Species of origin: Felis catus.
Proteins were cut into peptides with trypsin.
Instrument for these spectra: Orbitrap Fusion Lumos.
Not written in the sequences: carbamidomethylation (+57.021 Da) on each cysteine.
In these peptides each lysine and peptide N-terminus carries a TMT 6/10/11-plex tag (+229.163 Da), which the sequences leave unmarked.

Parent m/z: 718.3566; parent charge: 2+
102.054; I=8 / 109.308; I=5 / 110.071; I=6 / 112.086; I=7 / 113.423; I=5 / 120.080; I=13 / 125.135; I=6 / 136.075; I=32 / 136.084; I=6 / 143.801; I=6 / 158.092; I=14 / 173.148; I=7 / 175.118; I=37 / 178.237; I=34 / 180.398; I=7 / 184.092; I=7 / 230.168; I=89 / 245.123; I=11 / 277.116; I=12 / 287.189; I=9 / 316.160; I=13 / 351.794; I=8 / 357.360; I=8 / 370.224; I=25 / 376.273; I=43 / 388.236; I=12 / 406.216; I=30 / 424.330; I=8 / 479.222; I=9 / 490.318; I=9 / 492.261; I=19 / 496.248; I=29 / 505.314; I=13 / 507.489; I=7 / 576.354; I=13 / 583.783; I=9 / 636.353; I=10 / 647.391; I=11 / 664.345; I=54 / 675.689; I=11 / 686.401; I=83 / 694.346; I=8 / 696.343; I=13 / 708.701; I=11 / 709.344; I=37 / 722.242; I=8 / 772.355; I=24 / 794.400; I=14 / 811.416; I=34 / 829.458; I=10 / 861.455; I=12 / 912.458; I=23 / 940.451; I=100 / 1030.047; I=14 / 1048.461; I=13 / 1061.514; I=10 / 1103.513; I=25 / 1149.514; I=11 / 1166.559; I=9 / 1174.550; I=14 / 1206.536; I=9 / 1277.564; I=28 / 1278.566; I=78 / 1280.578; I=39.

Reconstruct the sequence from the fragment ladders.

Neutral precursor mass: 1434.699 Da, from m/z 718.3566 at charge 2+.

With water plus a proton (19.018) as the starting point, the y ladder from the C-terminus reads:
y1 175.118: +156.100 = R
y 496.248: +321.130 = a gap (residues unknown)
y 772.355: +276.107 = maybe E + F; order not shown
y 1048.461: +276.106 = maybe E + F; order not shown
y 1149.514: +101.053 = T
Intact peptide (MH+) less the final y ion: 286.19 = G with the terminal +229.16

b ladder, starting at 1.007 for a proton, read from the N-terminus:
b1 287.189: +286.182 = G with the terminal +229.16
b2 388.236: +101.047 = T
b4 664.345: +276.109 = maybe E + F; order not shown
b5 811.416: +147.071 = F
b6 940.451: +129.035 = E
b7 1103.513: +163.062 = Y
b8 1174.550: +71.037 = A
(MH+ - H2O) less the final b ion: 243.15 = maybe R + S; order not shown

Between the cleavages of b 1174.550 and y 175.118, by the precursor mass: 87.05 = S

Partial sequence: GT[276.109]FEYASR.

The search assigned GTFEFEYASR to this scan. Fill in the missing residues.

276.109 = FE (calculated 276.111)
Peptide mass: 1434.698 Da (calculated).

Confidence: high
Marked peaks: 940.451 is b6, 230.168 is intact tag, 664.345 is b4, 709.344 is precursor-H2O++, 175.118 is y1, 811.416 is b5, 136.075 is immonium Y, 496.248 is y4, 1103.513 is b7, 370.224 is b2-H2O, 772.355 is y6, 912.458 is a6, 1174.550 is b8, 158.092 is y1-NH3, 316.160 is y3-NH3, 120.080 is immonium F, 1048.461 is y8, 277.116 is int. FE, 388.236 is b2, 245.123 is y2-NH3, 1149.514 is y9, 636.353 is a4, 479.222 is y4-NH3, 287.189 is b1, 102.054 is immonium E, 112.086 is immonium R-NH3